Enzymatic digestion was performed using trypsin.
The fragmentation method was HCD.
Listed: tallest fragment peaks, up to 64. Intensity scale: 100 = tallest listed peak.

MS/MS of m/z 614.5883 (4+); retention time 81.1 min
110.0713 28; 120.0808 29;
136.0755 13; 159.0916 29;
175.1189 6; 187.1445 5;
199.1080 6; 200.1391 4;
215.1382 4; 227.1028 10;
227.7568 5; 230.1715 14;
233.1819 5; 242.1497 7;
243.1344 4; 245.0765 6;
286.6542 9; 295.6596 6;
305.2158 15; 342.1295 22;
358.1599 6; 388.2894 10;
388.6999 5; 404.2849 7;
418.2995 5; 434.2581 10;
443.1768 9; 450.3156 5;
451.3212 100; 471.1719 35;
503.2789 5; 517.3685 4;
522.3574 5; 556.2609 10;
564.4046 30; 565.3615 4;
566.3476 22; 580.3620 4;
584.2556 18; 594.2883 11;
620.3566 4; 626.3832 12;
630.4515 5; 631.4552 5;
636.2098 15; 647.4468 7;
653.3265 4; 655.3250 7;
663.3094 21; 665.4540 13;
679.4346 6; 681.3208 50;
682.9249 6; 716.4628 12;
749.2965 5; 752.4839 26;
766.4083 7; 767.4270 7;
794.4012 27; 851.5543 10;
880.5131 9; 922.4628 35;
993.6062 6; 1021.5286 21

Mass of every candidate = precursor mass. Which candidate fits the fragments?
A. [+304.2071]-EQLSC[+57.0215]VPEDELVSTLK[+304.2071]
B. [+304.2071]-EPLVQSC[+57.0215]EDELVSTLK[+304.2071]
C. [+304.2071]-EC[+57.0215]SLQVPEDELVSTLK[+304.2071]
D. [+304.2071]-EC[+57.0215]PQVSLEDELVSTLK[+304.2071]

C fits best. How many b and y ions match? 9 for A, 6 for B, 11 for C and 7 for D.

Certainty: near certain, 99%
Interpreted peaks:
m/z 451.3212: y1+ +K[+304.2071]
m/z 564.4046: y2+ +L
m/z 665.4540: y3+ +T
m/z 752.4839: y4+ +S
m/z 851.5543: y5+ +V
m/z 434.2581: b1+ +[+304.2071]-E
m/z 594.2883: b2+ +C[+57.0215]
m/z 681.3208: b3+ +S
m/z 794.4012: b4+ +L
m/z 922.4628: b5+ +Q
m/z 1021.5286: b6+ +V
m/z 647.4468: y3-H2O+
m/z 663.3094: b3-H2O+
m/z 653.3265: a3+
m/z 766.4083: a4+
m/z 187.1445: internal-TL-CO
m/z 199.1080: internal-PE-CO
m/z 215.1382: internal-TL
m/z 227.1028: internal-PE
m/z 242.1497: internal-LQ
m/z 243.1344: internal-EL
m/z 245.0765: internal-ED
m/z 342.1295: internal-PED
m/z 358.1599: internal-DEL
m/z 471.1719: internal-PEDE
m/z 584.2556: internal-PEDEL
m/z 305.2158: tag ion